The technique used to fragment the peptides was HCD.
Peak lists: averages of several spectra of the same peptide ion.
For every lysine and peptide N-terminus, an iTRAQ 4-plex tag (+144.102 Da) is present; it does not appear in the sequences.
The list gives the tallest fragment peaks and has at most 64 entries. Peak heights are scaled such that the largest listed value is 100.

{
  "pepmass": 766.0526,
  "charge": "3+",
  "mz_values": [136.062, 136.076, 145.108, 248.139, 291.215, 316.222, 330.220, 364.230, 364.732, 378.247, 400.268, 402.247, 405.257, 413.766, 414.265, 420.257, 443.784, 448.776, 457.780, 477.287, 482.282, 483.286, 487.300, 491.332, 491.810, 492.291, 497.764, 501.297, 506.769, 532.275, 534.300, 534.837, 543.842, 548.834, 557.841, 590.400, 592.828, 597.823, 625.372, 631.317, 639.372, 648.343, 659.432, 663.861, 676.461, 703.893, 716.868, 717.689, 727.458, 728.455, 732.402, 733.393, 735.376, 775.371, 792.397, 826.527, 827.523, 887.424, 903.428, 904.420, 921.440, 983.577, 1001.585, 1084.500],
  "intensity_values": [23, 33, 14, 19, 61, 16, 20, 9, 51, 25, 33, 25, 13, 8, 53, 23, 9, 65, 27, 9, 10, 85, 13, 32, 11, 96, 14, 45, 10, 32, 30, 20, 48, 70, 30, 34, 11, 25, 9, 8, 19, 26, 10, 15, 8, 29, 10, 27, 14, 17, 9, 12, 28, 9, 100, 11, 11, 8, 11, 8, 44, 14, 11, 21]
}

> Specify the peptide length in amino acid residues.
Residue count: 16.

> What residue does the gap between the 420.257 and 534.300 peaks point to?
Between the peaks lies a gap of 114.043, matching asparagine (N), for which the residue mass is 114.043.

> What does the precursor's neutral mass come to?
That works out to 2295.136 Da: (m/z − 1.00728) × 3.

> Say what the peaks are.
291.215 [y1] | 420.257 [y2] | 534.300 [y3] | 648.343 [y4] | 735.376 [y5] | 792.397 [y6] | 921.440 [y7] | 1084.500 [y8] | 659.432 [b3] | 330.220 [b3(2+)] | 506.769 [b6(2+)] | 402.247 [y2-18] | 631.317 [y4-17] | 775.371 [y6-17] | 903.428 [y7-18] | 904.420 [y7-17] | 728.455 [b4-98] | 364.732 [b4-98(2+)] | 827.523 [b5-98] | 414.265 [b5-98(2+)] | 457.780 [b6-98(2+)] | 497.764 [b6-18(2+)] | 1001.585 [b7-98] | 501.297 [b7-98(2+)] | 557.841 [b8-98(2+)] | 597.823 [b8-18(2+)] | 639.372 [b9-98(2+)] | 703.893 [b10-98(2+)] | 732.402 [b11-98(2+)] | 733.393 [precursor-98(3+)] | 136.076 [Imm-Y] | 145.108 [cleaved tag]

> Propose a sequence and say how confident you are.
EKLS[Phospho]VSSIYEGSNNEK 98%

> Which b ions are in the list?
b3 and b6.

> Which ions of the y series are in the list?
y1, y2, y3, y4, y5, y6, y7 and y8.

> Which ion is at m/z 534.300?
The peak at m/z 534.300 is the ion y3, which here means the last 3 residues (NEK), charge 1+.